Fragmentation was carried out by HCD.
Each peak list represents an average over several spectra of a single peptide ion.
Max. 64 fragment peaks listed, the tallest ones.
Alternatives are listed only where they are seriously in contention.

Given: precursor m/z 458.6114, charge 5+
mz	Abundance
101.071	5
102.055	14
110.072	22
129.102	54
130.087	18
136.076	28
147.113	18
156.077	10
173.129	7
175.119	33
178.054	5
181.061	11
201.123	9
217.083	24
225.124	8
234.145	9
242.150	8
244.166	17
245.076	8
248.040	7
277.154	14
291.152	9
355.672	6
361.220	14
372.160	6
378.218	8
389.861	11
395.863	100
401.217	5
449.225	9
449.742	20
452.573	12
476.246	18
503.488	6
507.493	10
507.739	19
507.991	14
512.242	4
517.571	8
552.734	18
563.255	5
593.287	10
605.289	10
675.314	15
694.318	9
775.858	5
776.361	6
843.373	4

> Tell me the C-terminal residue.
It is arginine (R).

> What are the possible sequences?
DEQKTHYSDTRWHEDSVR (confidence 99%)

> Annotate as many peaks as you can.
175.119: y1, 361.220: y3, 476.246: y4, 605.289: y5, 593.287: y9++, 395.863: y9+++, 694.318: y11++, 775.858: y12++, 517.571: y12+++, 563.255: y13+++, 245.076: b2, 552.734: b9++, 217.083: a2, 101.071: Q immonium, 102.055: E immonium, 110.072: H immonium, 136.076: Y immonium, 776.361: y12++ 13C